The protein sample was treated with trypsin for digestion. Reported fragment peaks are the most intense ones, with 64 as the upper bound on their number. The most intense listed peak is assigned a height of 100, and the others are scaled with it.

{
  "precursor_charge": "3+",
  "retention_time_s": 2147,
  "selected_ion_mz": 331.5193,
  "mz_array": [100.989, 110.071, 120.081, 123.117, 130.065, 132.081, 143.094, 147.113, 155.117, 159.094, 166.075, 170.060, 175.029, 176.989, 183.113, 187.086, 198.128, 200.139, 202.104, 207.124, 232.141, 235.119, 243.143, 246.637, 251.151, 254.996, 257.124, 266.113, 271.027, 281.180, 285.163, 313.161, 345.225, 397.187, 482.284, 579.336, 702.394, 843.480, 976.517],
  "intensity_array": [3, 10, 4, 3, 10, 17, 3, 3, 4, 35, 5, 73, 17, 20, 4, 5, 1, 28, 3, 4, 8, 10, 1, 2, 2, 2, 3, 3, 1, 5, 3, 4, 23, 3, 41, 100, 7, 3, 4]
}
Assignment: WNLPHLGR
Reliability: 0.99
Mods: none
Molecular formula: C46H69N15O10
Monoisotopic mass: 991.5352 Da
Mass error: +0.9 ppm
Explained intensity: 49%
Bond coverage: 4 of 7
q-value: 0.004
Order not fixed by the main ion series: W1-L3, G7-R8
Interpreted peaks: H immonium (110.071); W immonium (159.094); internal PH-CO (207.124); y2 (232.141); internal PH (235.119); internal HL (251.151); y3 (345.225); b3-NH3 (397.187); y4 (482.284); y5 (579.336)